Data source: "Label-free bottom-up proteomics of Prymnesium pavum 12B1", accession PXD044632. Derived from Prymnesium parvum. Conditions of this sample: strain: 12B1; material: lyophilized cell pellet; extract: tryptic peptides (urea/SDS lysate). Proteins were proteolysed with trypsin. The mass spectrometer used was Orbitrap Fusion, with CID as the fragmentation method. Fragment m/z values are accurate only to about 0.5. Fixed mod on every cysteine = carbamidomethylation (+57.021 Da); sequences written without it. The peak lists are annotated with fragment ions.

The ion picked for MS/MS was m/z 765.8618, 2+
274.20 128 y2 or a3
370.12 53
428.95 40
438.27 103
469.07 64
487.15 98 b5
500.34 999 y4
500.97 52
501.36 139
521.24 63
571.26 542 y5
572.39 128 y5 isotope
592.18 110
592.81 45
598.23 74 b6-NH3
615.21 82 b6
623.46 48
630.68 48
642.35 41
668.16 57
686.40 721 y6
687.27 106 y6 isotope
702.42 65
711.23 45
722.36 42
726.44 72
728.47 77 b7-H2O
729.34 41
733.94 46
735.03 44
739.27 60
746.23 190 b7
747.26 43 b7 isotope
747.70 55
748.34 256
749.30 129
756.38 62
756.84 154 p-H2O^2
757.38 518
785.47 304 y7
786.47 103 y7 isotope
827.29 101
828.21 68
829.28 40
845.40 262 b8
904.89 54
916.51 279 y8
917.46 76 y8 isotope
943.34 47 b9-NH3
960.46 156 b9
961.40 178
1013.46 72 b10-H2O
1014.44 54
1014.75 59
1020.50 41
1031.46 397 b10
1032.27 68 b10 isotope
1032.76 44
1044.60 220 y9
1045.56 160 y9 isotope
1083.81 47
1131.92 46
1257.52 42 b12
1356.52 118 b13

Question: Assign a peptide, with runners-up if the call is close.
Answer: VSDGQQMVDAPEVR - 0.99

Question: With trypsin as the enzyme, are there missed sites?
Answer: Missed sites: 0.

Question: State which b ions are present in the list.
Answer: b5, b6, b7, b8, b9, b10, b12 and b13.